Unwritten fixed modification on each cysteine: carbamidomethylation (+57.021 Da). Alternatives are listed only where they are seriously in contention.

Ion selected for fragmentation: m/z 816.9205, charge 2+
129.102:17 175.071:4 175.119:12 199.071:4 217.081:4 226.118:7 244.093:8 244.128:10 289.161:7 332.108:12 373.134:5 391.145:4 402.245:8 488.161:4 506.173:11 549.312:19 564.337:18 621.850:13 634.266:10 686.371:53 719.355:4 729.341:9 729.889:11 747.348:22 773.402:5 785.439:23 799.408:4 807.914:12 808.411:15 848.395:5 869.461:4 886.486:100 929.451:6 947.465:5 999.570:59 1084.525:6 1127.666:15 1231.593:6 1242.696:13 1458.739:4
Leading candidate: SSSEDKITVHFINR, 0.99
Mods: none | Theoretical neutral mass: 1631.8267 Da | Share of listed intensity explained: 94% | Bond coverage: 12 of 13 | Protein: Adrenodoxin, mitochondrial (FDX1, P10109) | Species: Homo sapiens | Precursor neutral mass: 1631.826 Da | Order taken from the database: S3-E4
Assigned peaks: 175.12 is y1 +R, 289.16 is y2 +N, 402.25 is y3 +I, 549.31 is y4 +F, 686.37 is y5 +H, 785.44 is y6 +V, 886.49 is y7 +T, 999.57 is y8 +I, 1127.67 is y9 +K, 564.34 is y9++, 1242.70 is y10 +D, 621.85 is y10++, 729.89 is y12++ +SE, 773.40 is y13++ +S, 175.07 is b2 +SS, 391.15 is b4 +SE, 506.17 is b5 +D, 634.27 is b6 +K, 747.35 is b7 +I, 848.40 is b8 +T, 947.47 is b9 +V, 1084.53 is b10 +H, 1231.59 is b11 +F, 869.46 is y7-NH3, 244.09 is b3-H2O, 373.13 is b4-H2O, 488.16 is b5-H2O, 729.34 is b7-H2O, 929.45 is b9-H2O, 719.36 is a7, 807.91 is p-H2O++, 808.41 is p-NH3++, 199.07 is internal-SE-H2O, 217.08 is internal-SE, 244.13 is internal-DK, 332.11 is internal-SED

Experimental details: The biological source of the sample is Homo sapiens. Experimental condition: material: right atrium biopsy; clinical group: mitral valve regurgitation; fraction: 2. Digestion of the proteins employed trypsin. Setup: Q Exactive, HCD.